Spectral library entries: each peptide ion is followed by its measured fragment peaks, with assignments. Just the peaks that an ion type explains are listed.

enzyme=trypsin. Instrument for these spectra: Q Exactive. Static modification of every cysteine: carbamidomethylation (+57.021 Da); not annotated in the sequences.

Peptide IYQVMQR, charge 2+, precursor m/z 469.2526
101.071   0.035 imm Q; 112.088   0.036 imm R-NH3; 136.076   1.000 imm Y;
158.092   0.030 y1-NH3; 175.120   0.096 y1; 249.161   0.356 a2;
277.155   0.034 b2; 286.151   0.043 y2-NH3; 417.191   0.022 y3-NH3;
644.320   0.047 y5-NH3; 661.350   0.106 y5; 824.410   0.076 y6
Posterior probability: 0.95

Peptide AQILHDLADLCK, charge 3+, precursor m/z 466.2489
101.071   0.045 imm Q; 110.072   1.000 imm H; 129.103   0.509 y1-H2O;
130.086   0.226 y1-NH3; 133.043   0.361 imm C(cam); 147.113   0.225 y1;
183.077   0.242 b2-NH3; 200.104   0.293 b2; 289.135   0.042 y2-H2O;
300.156   0.081 DLA internal; 307.145   0.375 y2; 366.178   0.112 LHD internal;
420.228   0.133 y3; 534.259   0.039 y9-NH3(2+); 606.293   0.053 y5;
719.374   0.072 y6; 834.402   0.137 y7; 971.458   0.170 y8
Posterior probability: 0.99

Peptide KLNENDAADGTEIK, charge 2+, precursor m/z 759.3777
101.107   0.071 a1; 102.056   0.127 imm E; 129.103   1.000 y1-H2O;
130.087   0.308 y1-NH3; 147.113   0.365 y1; 214.192   0.048 a2;
224.176   0.092 b2-H2O; 225.160   0.031 b2-NH3; 226.082   0.042 NE-H2O internal;
228.135   0.035 LN internal; 242.187   0.102 b2; 244.093   0.089 NE internal;
260.198   0.275 y2; 270.109   0.076 GTE-H2O internal; 288.119   0.066 GTE internal;
301.115   0.047 NDA internal; 338.218   0.044 b3-H2O; 339.204   0.044 b3-NH3;
356.229   0.032 b3; 371.230   0.082 y3-H2O; 389.240   0.037 y3;
485.273   0.042 b4; 547.310   0.344 y5; 581.303   0.073 b5-H2O;
662.340   0.118 y6; 714.347   0.112 b6; 733.373   0.131 y7;
785.374   0.069 b7; 786.391   0.039 y8-H2O; 804.411   0.145 y8;
856.414   0.093 b8; 919.436   0.097 y9; 971.447   0.148 b9;
1033.477   0.078 y10; 1111.501   0.070 b11-H2O; 1129.508   0.087 b11;
1162.512   0.048 y11; 1241.539   0.064 b12-NH3; 1258.558   0.098 b12;
1259.547   0.110 y12-NH3; 1276.573   0.108 y12
Posterior probability: 0.99